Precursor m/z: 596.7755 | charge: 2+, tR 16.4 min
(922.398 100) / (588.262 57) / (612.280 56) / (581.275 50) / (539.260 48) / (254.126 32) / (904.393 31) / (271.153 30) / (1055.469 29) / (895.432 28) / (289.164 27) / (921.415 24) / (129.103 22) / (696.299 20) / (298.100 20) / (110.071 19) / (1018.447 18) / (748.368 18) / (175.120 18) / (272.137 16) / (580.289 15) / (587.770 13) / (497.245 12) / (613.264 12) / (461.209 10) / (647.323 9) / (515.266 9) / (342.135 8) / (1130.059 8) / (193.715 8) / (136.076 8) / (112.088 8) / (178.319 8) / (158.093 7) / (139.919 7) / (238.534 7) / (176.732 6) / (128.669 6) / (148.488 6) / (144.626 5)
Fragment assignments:
ion	m/z
y1	175.12
y3	289.16
y5	581.28
y6	696.30
y8	922.40
b2	271.15
b4	497.25
b5	612.28
b7	904.39
b9	1018.45
y1-NH3	158.09
y3-NH3	272.14
b2-NH3	254.13
precursor-H2O²⁺	587.77
precursor-NH3²⁺	588.26
PED internal	342.14
immonium R-NH3	112.09
immonium Y	136.08
Call: NRPEDYQ[Deamidated]GGR (0.98)
Mods: deamidation on Q7 | Theoretical neutral mass: 1191.5269 Da | Protein's organism: Homo sapiens | Residues the ladder does not order: N1-R2, P3-E4, Y6-Q7

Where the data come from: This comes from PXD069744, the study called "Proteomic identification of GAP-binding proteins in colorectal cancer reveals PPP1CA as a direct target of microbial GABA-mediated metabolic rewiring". The sample was taken from Homo sapiens. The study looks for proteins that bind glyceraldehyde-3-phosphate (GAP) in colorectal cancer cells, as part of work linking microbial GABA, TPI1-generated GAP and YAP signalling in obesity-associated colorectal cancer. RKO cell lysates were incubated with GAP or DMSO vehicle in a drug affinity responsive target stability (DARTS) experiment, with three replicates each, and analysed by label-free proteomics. Experimental condition: strain: RKO; material: cell lysate; health: colorectal cancer; treatment: vehicle (DMSO). Enzyme used for proteolysis: trypsin. Spectra from Orbitrap Fusion Lumos, fragmentation method HCD.